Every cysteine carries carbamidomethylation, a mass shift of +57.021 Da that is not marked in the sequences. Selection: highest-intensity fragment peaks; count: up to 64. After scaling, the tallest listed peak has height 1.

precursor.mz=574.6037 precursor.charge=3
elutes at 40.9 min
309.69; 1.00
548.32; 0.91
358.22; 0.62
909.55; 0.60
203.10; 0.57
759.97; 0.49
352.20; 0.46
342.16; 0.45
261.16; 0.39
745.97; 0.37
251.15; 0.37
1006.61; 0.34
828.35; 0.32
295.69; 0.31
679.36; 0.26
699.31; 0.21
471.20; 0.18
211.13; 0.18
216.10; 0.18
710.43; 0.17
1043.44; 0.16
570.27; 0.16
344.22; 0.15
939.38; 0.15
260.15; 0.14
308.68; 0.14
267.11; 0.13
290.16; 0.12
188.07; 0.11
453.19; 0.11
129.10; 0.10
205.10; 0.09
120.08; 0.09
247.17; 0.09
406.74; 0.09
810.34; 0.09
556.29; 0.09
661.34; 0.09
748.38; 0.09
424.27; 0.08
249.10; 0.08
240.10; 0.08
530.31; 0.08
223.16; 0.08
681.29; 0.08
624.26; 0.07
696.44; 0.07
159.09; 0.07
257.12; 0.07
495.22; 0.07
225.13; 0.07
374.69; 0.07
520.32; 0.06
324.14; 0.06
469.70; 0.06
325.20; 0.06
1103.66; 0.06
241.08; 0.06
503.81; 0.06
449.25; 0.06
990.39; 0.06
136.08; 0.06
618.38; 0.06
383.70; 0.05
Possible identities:
1. HLTPVMSQEEVEHW [high, 99%]
Mods: none
Calculated mass: 1720.7879 Da
Explained intensity: 39%
From protein: Glycylpeptide N-tetradecanoyltransferase 1 (NMT1, P30419)
Residues: 361-374
Protein's organism: Homo sapiens
Order not fixed by the main ion series: H1-L2
Explained peaks:
309.69; 1.00 n/a
548.32; 0.91 b5
358.22; 0.62 n/a
909.55; 0.60 n/a
203.10; 0.57 n/a
759.97; 0.49 n/a
352.20; 0.46 b3
342.16; 0.45 y2
261.16; 0.39 n/a
745.97; 0.37 n/a
251.15; 0.37 b2
1006.61; 0.34 n/a
828.35; 0.32 y6
295.69; 0.31 n/a
679.36; 0.26 b6
699.31; 0.21 y5
471.20; 0.18 y3
211.13; 0.18 n/a
216.10; 0.18 n/a
710.43; 0.17 n/a
1043.44; 0.16 y8
570.27; 0.16 y4
344.22; 0.15 n/a
939.38; 0.15 y7-NH3
260.15; 0.14 n/a
308.68; 0.14 n/a
267.11; 0.13 n/a
290.16; 0.12 n/a
188.07; 0.11 n/a
453.19; 0.11 y3-H2O
129.10; 0.10 n/a
205.10; 0.09 y1
120.08; 0.09 n/a
247.17; 0.09 n/a
406.74; 0.09 n/a
810.34; 0.09 y6-H2O
556.29; 0.09 n/a
661.34; 0.09 n/a
748.38; 0.09 b7-H2O
424.27; 0.08 n/a
249.10; 0.08 n/a
240.10; 0.08 n/a
530.31; 0.08 b5-H2O
223.16; 0.08 a2
681.29; 0.08 n/a
624.26; 0.07 n/a
696.44; 0.07 n/a
159.09; 0.07 W immonium
257.12; 0.07 n/a
495.22; 0.07 EVEH internal
225.13; 0.07 b4 2+
374.69; 0.07 b7-H2O 2+
520.32; 0.06 a5
324.14; 0.06 y2-H2O
469.70; 0.06 y7-H2O 2+
325.20; 0.06 n/a
1103.66; 0.06 n/a
241.08; 0.06 n/a
503.81; 0.06 n/a
449.25; 0.06 b4
990.39; 0.06 n/a
136.08; 0.06 n/a
618.38; 0.06 n/a
383.70; 0.05 b7 2+

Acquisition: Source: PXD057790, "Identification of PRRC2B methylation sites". Sample species: Homo sapiens. The study asks whether arginines in the RG-rich regions of the human RNA-binding protein PRRC2B are methylated. HA-tagged PRRC2B was immunoprecipitated from transfected HEK 293T cells, digested with chymotrypsin and analysed by LC-MS/MS to map methylated arginines. Conditions of this sample: strain: HEK 293T; extract: chymotrypsin digest. Cleaved with chymotrypsin. Acquisition: HCD on Q Exactive.